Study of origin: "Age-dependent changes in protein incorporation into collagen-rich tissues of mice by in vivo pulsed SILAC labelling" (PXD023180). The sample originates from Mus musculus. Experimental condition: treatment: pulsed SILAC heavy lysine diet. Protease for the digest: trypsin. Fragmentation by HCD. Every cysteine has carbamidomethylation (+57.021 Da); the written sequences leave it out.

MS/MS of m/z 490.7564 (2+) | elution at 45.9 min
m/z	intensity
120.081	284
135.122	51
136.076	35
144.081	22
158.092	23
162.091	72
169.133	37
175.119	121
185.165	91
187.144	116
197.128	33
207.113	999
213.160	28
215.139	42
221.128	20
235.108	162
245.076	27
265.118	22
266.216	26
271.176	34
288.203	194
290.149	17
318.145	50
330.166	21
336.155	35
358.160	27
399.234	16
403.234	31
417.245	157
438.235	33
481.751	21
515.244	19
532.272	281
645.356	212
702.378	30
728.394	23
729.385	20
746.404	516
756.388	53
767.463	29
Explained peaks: 175.119 = y1, 288.203 = y2, 417.245 = y3, 532.272 = y4, 645.356 = y5, 746.404 = y6, 235.108 = b2, 336.155 = b3, 158.092 = y1-NH3, 271.176 = y2-NH3, 399.234 = y3-H2O, 515.244 = y4-NH3, 728.394 = y6-H2O, 438.235 = y7-H2O++, 318.145 = b3-H2O, 207.113 = a2, 481.751 = precursor-H2O++, 187.144 = internal-TL-CO, 197.128 = internal-TL-H2O, 215.139 = internal-TL, 245.076 = internal-DE, 330.166 = internal-TLD, 358.160 = internal-LDE, 120.081 = imm F
Ranked matches:
1. SFTLDELR: 0.99
Modified residues: none | Backbone bonds with an ion: 6 of 7 | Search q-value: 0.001 | Precursor neutral mass: 979.498 Da | Peptide ends: one end was not made by the enzyme